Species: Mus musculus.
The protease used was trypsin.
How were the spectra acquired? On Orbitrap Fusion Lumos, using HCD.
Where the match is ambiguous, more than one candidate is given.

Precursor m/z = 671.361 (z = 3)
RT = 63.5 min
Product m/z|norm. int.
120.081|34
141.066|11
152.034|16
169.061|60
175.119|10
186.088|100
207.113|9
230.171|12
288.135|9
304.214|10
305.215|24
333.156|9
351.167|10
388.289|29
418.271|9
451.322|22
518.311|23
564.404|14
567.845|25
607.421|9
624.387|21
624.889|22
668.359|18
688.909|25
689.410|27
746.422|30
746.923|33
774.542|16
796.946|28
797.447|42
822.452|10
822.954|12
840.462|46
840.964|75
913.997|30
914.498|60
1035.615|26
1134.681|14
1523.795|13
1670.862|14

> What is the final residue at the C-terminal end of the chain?
It is arginine (R).

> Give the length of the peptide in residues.
The peptide has 15 residues.

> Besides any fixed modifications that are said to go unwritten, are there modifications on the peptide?
Modified: yes (a TMTpro tag on K14).

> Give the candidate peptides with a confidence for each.
GQFSTDELVAEVEK[+304.2071]R, secure

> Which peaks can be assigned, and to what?
120.081 imm(F)
169.061 b2-NH3
175.119 y1
186.088 b2
304.214 y2^2
305.215 intact tag
333.156 b3
418.271 y4^2
518.311 y6^2
567.845 y7^2
607.421 y2
624.387 y8^2
624.889 y8^2 iso1
688.909 y9^2
689.410 y9^2 iso1
746.422 y10^2
746.923 y10^2 iso1
796.946 y11^2
797.447 y11^2 iso1
840.462 y12^2
840.964 y12^2 iso1
913.997 y13^2
914.498 y13^2 iso1
1035.615 y6
1134.681 y7

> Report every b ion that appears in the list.
b2 and b3.

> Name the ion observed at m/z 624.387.
The peak at m/z 624.387 is assigned to y8^2, which represents the last 8 residues (LVAEVEKR), charge 2+.

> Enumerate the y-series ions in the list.
y1, y2, y4, y6, y7, y8, y9, y10, y11, y12 and y13.

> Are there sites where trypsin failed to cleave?
1: after K14.